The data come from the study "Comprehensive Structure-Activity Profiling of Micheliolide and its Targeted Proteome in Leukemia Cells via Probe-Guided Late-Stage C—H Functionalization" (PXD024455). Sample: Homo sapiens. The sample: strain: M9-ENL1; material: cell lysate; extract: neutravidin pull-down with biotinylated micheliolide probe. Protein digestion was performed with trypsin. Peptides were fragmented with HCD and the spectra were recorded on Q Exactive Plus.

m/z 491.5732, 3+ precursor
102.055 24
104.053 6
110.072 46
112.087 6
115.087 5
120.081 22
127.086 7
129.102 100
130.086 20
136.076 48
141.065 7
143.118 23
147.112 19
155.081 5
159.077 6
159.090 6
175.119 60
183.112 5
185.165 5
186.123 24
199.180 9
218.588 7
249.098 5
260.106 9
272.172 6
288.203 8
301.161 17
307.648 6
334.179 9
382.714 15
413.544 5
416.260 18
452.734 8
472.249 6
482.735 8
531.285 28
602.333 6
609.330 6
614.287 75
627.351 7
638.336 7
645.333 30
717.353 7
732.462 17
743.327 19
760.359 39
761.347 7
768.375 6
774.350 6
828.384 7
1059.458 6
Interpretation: SGRPSEVDNDQLR
Confidence in the match: very strong, 99%
Calculated mass: 1471.7015 Da
Precursor error: -2.6 ppm
Share of listed intensity explained: 39%
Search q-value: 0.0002
Protein's organism: Homo sapiens
Precursor neutral mass: 1471.698 Da
Order not shown by the fragments: S1-R3, P4-E6
Explained peaks:
| m/z | ion |
|---|---|
| 102.055 | E immonium |
| 112.087 | R-NH3 immonium |
| 175.119 | y1 |
| 288.203 | y2 |
| 301.161 | b3 |
| 307.648 | b6^2 |
| 416.260 | y3 |
| 531.285 | y4 |
| 614.287 | b6 |
| 645.333 | y5 |
| 743.327 | y6-NH3 |
| 760.359 | y6 |
| 828.384 | b8 |